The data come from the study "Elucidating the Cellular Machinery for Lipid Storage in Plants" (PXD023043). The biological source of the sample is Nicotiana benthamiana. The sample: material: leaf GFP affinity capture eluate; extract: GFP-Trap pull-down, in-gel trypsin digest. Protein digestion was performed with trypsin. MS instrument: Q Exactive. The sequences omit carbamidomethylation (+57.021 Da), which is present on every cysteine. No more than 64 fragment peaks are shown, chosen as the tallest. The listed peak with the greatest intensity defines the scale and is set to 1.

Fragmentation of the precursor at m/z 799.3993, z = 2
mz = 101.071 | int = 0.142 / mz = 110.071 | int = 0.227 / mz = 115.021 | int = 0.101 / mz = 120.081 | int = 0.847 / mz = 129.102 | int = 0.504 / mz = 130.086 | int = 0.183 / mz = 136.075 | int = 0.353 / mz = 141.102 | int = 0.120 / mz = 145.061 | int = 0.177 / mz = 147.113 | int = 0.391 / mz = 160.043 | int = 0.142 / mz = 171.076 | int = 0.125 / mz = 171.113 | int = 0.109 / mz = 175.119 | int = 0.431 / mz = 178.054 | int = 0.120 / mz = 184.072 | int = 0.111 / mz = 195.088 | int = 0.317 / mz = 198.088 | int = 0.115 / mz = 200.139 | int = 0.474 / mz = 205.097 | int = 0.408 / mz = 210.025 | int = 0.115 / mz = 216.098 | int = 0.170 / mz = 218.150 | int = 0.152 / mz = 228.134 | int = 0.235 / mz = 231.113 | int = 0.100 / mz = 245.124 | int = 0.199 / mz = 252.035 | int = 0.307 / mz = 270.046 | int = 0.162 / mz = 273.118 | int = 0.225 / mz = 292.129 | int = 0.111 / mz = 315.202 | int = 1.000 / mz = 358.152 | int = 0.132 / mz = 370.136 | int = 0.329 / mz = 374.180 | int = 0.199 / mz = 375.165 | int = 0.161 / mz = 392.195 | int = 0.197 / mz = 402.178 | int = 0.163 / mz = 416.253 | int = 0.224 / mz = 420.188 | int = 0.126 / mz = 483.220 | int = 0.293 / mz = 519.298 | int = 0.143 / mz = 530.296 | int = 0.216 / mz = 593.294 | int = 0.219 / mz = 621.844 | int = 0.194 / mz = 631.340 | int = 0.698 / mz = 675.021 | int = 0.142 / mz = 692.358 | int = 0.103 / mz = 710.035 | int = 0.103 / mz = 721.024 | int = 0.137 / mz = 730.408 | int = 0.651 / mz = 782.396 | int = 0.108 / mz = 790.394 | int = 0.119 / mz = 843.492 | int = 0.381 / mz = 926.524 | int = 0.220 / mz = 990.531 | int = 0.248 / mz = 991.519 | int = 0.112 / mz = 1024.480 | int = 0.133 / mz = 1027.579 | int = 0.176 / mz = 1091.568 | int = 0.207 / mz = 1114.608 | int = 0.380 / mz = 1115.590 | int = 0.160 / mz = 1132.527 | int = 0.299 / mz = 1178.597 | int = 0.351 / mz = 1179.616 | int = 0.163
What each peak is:
* 147.113 = y1 +K
* 218.150 = y2 +A
* 315.202 = y3 +P
* 416.253 = y4 +T
* 530.296 = y5 +N
* 631.340 = y6 +T
* 730.408 = y7 +V
* 843.492 = y8 +I
* 990.531 = y9 +M(ox)
* 1091.568 = y10 +T
* 1178.597 = y11 +S
* 205.097 = b2 +FG
* 292.129 = b3 +S
* 420.188 = b5 +GA
* 129.102 = y1-H2O
* 130.086 = y1-NH3
* 200.139 = y2-H2O
* 926.524 = y9-CH4SO
* 1027.579 = y10-CH4SO
* 1114.608 = y11-CH4SO
* 402.178 = b5-H2O
* 392.195 = a5
* 790.394 = precursor-H2O++
* 145.061 = int(GS)
* 198.088 = int(TN-H2O)
* 216.098 = int(TN)
* 273.118 = int(GSGA)
* 120.081 = imm. F
Suggested sequence: FGSGASTM(ox)IVTNTPAK (confidence 99%)
Molecular formula: C68H112N18O24S
Precursor mass error: +1.4 ppm